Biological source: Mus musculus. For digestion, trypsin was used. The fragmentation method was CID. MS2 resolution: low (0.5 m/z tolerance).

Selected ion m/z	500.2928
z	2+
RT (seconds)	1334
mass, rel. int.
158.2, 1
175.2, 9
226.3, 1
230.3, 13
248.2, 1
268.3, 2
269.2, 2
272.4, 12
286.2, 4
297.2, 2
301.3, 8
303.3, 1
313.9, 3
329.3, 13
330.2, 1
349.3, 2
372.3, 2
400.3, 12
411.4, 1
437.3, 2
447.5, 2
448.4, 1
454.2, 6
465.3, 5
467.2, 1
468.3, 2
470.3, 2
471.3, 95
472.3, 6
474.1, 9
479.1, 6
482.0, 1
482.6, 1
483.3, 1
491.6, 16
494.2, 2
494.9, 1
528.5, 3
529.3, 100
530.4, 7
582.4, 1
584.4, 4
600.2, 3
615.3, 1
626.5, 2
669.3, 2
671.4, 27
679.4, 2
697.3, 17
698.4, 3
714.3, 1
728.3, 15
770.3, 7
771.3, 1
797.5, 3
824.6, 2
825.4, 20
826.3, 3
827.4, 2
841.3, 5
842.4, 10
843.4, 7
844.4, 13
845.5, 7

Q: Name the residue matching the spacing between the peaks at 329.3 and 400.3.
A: Gap 71.0: alanine (A), residue mass 71.0.

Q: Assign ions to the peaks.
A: {"y(1) +R": 175.2, "y(4) +PAQ": 471.3, "y(5) +E": 600.2, "y(6) +A": 671.4, "b(1) +[+229.1629]-V": 329.3, "b(2) +A": 400.3, "b(3) +E": 529.3, "b(4) +P": 626.5, "b(6) +AQ": 825.4, "y(2)-NH3": 286.2, "y(4)-NH3": 454.2, "a(1)": 301.3, "a(6)": 797.5, "prec-H2O(2+)": 491.6, "y(4) iso1": 472.3, "b(3) iso1": 530.4, "b(6) iso1": 826.3}

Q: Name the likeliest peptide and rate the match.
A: [+229.1629]-VAEPAQR
Conf.: almost certain
Other candidates: nothing close

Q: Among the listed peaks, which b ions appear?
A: b1, b2, b3, b4 and b6.

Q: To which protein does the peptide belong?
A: Copine-6 (Cpne6, Q9Z140), residues 419 to 425.

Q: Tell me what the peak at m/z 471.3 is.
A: At m/z 471.3 the ion is y(4), which denotes the last 4 residues (PAQR), charge 1+.

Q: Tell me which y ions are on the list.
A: y1, y4, y5 and y6.